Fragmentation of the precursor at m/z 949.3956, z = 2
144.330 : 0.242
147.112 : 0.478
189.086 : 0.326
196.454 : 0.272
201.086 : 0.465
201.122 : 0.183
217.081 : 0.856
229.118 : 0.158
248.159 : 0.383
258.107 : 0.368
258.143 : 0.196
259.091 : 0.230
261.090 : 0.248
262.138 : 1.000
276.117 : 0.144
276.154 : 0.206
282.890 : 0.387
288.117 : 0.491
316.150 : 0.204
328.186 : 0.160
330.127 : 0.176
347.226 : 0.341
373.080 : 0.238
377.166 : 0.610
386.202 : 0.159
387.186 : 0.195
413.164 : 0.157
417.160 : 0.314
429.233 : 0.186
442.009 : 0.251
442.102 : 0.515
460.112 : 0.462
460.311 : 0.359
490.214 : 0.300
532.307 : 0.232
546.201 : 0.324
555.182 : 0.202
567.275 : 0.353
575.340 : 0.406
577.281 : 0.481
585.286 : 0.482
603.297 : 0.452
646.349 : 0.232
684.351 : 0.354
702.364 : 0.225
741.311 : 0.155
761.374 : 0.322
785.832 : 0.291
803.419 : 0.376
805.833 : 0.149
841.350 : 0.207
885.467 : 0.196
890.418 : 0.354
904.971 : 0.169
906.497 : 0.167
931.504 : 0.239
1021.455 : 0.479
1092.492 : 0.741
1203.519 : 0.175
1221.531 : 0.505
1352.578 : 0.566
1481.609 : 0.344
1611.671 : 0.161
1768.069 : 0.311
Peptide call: SEAEEMEAMEDNKQEK 0.99
Mass error: +2.6 ppm | Share of listed intensity explained: 39% | Bonds covered: 13 of 15 | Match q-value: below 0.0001 | Precursor neutral mass: 1896.777 Da
Annotation:
| m/z | ion |
|---|---|
| 217.081 | b2 |
| 1092.492 | y9 |
| 1352.578 | y11 |
| 1221.531 | y10 |
| 288.117 | b3 |
| 1021.455 | y8 |
| 147.112 | y1 |
| 890.418 | y7 |
| 1481.609 | y12 |
| 189.086 | a2 |
| 546.201 | b5 |
| 761.374 | y6 |
| 417.160 | b4 |
| 532.307 | y4 |
| 646.349 | y5 |
| 841.350 | y14(2+) |
| 276.154 | y2 |
| 258.143 | y2-18 |
| 387.186 | y3-17 |
| 330.127 | EAE internal |
| 1203.519 | y10-18 |
| 386.202 | y3-18 |
| 741.311 | y12(2+) |
| 805.833 | y13(2+) |

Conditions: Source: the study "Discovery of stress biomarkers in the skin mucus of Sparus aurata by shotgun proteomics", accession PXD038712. Origin (species): Sparus aurata. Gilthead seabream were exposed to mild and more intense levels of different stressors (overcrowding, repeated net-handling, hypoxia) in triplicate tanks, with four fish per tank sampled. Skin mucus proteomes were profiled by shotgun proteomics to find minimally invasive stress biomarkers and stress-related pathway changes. Sample conditions: material: skin mucus; treatment: hypoxia. Enzyme used for proteolysis: trypsin. For these measurements the instrument was Q Exactive.